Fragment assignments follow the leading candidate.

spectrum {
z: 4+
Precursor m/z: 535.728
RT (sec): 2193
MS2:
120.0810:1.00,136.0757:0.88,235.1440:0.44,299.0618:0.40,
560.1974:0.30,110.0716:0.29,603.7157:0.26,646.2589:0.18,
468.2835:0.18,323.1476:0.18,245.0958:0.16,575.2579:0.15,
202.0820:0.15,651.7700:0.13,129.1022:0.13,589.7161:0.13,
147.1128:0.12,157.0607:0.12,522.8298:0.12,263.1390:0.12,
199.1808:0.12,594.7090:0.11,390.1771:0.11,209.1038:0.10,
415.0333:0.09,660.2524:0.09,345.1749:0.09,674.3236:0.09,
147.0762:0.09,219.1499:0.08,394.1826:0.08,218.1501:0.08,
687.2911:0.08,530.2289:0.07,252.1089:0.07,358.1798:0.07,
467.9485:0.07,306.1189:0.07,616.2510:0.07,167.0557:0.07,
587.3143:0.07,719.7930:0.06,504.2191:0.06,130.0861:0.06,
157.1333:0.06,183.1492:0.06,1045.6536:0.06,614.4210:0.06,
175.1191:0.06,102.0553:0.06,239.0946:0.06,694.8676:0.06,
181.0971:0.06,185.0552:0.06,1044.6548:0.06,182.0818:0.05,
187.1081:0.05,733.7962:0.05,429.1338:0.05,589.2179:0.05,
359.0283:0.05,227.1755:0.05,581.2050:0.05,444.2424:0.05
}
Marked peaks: [(182.0818, "y_1"), (390.1771, "y_3"), (504.2191, "y_4"), (575.2579, "y_5"), (674.3236, "y_6"), (616.2510, "y_11++"), (651.7700, "y_12++"), (687.2911, "y_13++"), (263.1390, "b_2"), (235.1440, "a_2"), (187.1081, "VS internal"), (209.1038, "HA internal"), (252.1089, "NH internal"), (323.1476, "ANH internal"), (394.1826, "ANHA internal"), (110.0716, "immonium H"), (120.0810, "immonium F"), (136.0757, "immonium Y")]
Best candidate: YVSSGDSAAAGDSLFVANHAY, carrying a calcium ion in place of two protons (+37.947 Da) at an undetermined site, 0.40
Precursor neutral mass: 2138.883 Da

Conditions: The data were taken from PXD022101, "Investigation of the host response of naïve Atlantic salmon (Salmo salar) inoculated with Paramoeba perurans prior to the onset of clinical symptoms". This one is from Salmo salar. Recorded for this sample: material: blood serum. The proteins had been digested by trypsin. MS/MS on Q Exactive, fragmentation by HCD.